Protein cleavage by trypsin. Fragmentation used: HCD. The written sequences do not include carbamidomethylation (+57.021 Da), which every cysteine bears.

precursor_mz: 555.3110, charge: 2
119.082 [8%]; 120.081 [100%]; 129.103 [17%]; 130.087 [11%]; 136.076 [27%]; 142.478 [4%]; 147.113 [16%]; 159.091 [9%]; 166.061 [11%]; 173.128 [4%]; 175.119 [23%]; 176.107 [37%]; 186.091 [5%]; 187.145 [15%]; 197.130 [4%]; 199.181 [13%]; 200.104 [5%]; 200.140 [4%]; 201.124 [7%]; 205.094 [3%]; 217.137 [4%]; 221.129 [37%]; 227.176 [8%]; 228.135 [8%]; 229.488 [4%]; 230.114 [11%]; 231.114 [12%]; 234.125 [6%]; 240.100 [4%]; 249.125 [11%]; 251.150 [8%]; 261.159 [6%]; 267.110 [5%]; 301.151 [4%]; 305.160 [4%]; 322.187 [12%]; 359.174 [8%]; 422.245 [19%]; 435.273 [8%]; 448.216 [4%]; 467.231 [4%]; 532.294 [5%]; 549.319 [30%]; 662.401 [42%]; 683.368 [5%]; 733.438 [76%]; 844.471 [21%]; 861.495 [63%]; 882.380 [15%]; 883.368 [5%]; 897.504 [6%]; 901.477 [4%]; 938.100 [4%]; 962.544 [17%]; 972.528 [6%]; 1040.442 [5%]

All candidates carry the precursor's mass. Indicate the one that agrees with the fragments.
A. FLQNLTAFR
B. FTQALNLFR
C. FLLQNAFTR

B - FTQALNLFR. b and y ions with a match: 4 for A, 10 for B and 3 for C.

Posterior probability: 99%
Peaks accounted for: 175.119 [y1 +R] | 322.187 [y2 +F] | 435.273 [y3 +L] | 549.319 [y4 +N] | 662.401 [y5 +L] | 733.438 [y6 +A] | 861.495 [y7 +Q] | 962.544 [y8 +T] | 249.125 [b2 +FT] | 448.216 [b4 +QA] | 305.160 [y2-NH3] | 532.294 [y4-NH3] | 844.471 [y7-NH3] | 231.114 [b2-H2O] | 359.174 [b3-H2O] | 221.129 [a2] | 200.104 [QA internal] | 200.140 [LN-CO internal] | 228.135 [LN internal] | 230.114 [TQ internal] | 261.159 [LF internal] | 301.151 [TQA internal] | 120.081 [imm. F]